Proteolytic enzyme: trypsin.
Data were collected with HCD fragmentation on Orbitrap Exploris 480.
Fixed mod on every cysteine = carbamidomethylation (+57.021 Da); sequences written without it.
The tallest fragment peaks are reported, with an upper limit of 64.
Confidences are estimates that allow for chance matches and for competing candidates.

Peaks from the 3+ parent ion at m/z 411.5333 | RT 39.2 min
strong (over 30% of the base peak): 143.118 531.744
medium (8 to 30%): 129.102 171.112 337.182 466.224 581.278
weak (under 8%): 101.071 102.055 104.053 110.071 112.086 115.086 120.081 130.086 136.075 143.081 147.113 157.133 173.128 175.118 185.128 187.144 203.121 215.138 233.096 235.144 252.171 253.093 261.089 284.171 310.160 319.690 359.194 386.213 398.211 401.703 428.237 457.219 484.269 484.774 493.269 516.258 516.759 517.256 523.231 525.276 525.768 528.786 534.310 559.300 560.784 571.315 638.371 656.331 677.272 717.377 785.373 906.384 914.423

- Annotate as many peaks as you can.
  175.118 (y1), 386.213 (y3), 337.182 (y5++), 401.703 (y6++), 466.224 (y7++), 531.744 (y8++), 581.278 (y9++), 171.112 (b2), 656.331 (y5-NH3), 785.373 (y6-NH3), 457.219 (y7-H2O++), 523.231 (y8-NH3++), 143.118 (a2), 233.096 (internal ME-CO), 261.089 (internal ME), 102.055 (imm(E)), 104.053 (imm(M)), 112.086 (imm(R-NH3))

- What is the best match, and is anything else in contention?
  AVMEEMRPNR - 99%

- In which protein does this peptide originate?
  DUF4890 domain-containing protein (HMPREF2531_02940, A0A139L9J7, Bacteroides intestinalis), residues 58 to 67; it is shared, with other genes numbering 3.

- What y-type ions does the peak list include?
  y1, y3, y5, y6, y7, y8 and y9.

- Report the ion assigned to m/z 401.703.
  The ion at m/z 401.703 is y6++, corresponding to the last 6 residues (EMRPNR), charge 2+.